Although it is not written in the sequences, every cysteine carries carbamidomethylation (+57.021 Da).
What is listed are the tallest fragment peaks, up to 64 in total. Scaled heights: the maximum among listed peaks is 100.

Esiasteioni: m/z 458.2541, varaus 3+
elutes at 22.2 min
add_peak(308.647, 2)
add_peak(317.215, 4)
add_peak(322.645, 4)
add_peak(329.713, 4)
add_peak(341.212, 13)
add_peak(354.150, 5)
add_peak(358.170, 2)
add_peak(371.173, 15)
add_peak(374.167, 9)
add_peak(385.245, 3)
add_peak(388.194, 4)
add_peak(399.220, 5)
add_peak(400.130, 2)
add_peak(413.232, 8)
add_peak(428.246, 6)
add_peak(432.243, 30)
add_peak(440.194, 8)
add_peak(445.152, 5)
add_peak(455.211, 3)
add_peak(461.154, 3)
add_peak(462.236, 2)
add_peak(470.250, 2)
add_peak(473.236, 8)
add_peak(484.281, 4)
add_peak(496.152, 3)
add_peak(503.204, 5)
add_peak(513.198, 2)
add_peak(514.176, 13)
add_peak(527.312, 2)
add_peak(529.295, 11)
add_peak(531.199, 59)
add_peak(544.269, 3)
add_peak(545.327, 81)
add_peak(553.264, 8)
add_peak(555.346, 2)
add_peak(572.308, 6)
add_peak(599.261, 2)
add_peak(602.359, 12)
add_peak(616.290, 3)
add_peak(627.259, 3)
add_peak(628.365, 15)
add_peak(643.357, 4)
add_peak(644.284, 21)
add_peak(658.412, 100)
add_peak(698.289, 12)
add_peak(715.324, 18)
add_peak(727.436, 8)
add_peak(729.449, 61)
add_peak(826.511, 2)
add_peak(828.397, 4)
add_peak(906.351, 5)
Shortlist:
1) NQQCLALLDAVK (prob. 90%)
Modified residues: only the fixed ones
Elemental formula: C58H101N17O19S
Precursor error: +16.3 ppm
Cleavages seen: 7 of 11
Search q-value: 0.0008
Source protein: Elicitin (ELI025, A0A0E4BYN6)
Neutral mass: 1371.740 Da
Order not shown by the fragments: N1-Q3, A10-K12
Peak labels:
317.215	y3+ +AVK
432.243	y4+ +D
545.327	y5+ +L
658.412	y6+ +L
329.713	y6++
729.449	y7+ +A
371.173	b3+ +NQQ
531.199	b4+ +C
644.284	b5+ +L
715.324	b6+ +A
828.397	b7+ +L
527.312	y5-H2O+
514.176	b4-NH3+
627.259	b5-NH3+
698.289	b6-NH3+
503.204	a4+
616.290	a5+

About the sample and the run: The sample originates from Pythium sp. PV So7. Sample details: strain: Pi-S; material: cell-free culture filtrate; medium: Sabouraud dextrose broth; time: 7 days; treatment: 25 °C (ambient temperature). The sample was digested using trypsin. Measurements were performed with Bruker Daltonics micrOTOF series as the instrument.